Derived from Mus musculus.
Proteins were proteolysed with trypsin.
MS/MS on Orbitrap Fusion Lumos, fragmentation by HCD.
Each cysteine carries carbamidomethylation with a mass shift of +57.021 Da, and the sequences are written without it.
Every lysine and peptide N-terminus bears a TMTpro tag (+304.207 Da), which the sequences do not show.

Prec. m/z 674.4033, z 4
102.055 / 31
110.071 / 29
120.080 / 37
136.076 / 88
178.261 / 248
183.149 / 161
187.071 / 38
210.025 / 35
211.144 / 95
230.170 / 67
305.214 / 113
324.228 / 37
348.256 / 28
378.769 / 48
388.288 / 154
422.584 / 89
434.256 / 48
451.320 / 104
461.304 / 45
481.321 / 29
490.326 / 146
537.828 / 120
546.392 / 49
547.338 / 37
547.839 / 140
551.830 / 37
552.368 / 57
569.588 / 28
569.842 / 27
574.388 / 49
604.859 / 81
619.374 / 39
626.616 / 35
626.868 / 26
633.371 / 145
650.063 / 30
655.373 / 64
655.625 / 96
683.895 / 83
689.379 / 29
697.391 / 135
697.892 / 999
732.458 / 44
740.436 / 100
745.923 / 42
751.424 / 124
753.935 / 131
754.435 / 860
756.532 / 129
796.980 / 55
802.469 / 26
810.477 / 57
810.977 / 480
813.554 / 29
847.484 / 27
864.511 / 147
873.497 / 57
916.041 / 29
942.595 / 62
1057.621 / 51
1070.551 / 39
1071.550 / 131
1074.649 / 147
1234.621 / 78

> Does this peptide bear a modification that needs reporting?
No reportable modification.

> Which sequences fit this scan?
ELKDNGELLPILKGEN
Match confidence: almost certain, 99%

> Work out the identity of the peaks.
697.892 is b7++; 754.435 is b8++; 810.977 is b9++; 183.149 is LP-CO internal; 1074.649 is y7; 864.511 is y5; 490.326 is b3++; 633.371 is b6++; 547.839 is b4++; 756.532 is PILK internal; 751.424 is y4; 537.828 is y7++; 305.214 is tag ion; 211.144 is LP internal; 604.859 is b5++; 942.595 is PILKGE internal; 1057.621 is y7-NH3; 546.392 is LK internal; 434.256 is b1; 732.458 is LKGE internal; 745.923 is b8-NH3++; 619.374 is KGE internal; 187.071 is GE internal; 547.338 is b2; 324.228 is LLP internal; 102.055 is E immonium; 481.321 is b3-H2O++; 689.379 is b7-NH3++; 813.554 is PILKG internal; 916.041 is b11++; 847.484 is y5-NH3; 802.469 is b9-NH3++

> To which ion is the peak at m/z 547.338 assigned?
The identity of the m/z 547.338 peak is b2: the first 2 residues (EL), charge 1+.

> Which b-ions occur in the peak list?
b1, b2, b3, b4, b5, b6, b7, b8, b9 and b11.

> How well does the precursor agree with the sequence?
The theoretical m/z is 674.4019, which gives an error of +2.1 ppm.

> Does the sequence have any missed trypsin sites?
2; cleavage was missed after K3 and K13.